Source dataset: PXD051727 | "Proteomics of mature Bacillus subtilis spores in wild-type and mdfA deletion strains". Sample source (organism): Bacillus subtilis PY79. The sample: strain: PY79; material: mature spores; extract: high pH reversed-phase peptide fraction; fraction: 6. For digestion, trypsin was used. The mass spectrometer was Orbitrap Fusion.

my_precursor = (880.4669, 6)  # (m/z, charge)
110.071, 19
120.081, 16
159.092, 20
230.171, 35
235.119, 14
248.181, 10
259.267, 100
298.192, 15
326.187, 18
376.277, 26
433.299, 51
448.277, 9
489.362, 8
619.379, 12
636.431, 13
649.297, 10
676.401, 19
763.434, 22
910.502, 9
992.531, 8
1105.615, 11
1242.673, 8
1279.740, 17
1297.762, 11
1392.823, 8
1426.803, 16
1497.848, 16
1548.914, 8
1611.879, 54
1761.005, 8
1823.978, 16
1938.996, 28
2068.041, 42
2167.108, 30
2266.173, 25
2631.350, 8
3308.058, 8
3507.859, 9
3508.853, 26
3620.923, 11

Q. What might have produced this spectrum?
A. (tmt)-AFIESYK(tmt)EANPN(deam)DEVVHIDLYK(tmt)ENIPHIDADVFSGWGK(tmt) (confidence 95%)

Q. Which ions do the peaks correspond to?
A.
ion	m/z
y1	376.277
y2	433.299
y3	619.379
y4	676.401
y5	763.434
y6	910.502
b2	448.277
b7	1297.762
b8	1426.803
b9	1497.848
b10	1611.879
b12	1823.978
b13	1938.996
b14	2068.041
b15	2167.108
b16	2266.173
b19	2631.350
b24	3507.859
b25	3620.923
b7-H2O	1279.740
int. PH	235.119
int. PHIDAD	649.297
imm(H)	110.071
imm(F)	120.081
imm(W)	159.092
tag ion	230.171
b24 M+1	3508.853

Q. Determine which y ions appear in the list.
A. y1, y2, y3, y4, y5 and y6.

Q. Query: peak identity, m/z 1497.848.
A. m/z 1497.848, ion b9, the first 9 residues (AFIESYKEA), charge 1+.

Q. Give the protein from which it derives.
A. FMN-dependent NADH:quinone oxidoreductase 2 (azoR2, O32224), residues 25 to 62.